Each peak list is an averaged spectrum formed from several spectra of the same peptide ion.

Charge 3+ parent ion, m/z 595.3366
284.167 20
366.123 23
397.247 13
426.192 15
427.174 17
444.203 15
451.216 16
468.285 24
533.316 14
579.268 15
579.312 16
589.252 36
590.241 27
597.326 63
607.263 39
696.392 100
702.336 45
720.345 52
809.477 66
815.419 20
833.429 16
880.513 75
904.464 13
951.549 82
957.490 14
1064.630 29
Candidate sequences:
1. QLSDYIIAALVEALHK [very high]
Monoisotopic mass: 1782.9880 Da
Cleavages seen: 11 of 15
Annotated peaks: 284.167: y(2), 397.247: y(3), 468.285: y(4), 597.326: y(5), 696.392: y(6), 809.477: y(7), 880.513: y(8), 951.549: y(9), 1064.630: y(10), 444.203: b(4), 607.263: b(5), 720.345: b(6), 833.429: b(7), 904.464: b(8), 579.312: y(5)-H2O, 426.192: b(4)-H2O, 427.174: b(4)-NH3, 589.252: b(5)-H2O, 590.241: b(5)-NH3, 702.336: b(6)-H2O, 815.419: b(7)-H2O, 957.490: b(9)-H2O, 579.268: a(5), 366.123: int(SDY)

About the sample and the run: Sample origin: Zea mays. Method used for fragmentation: CID.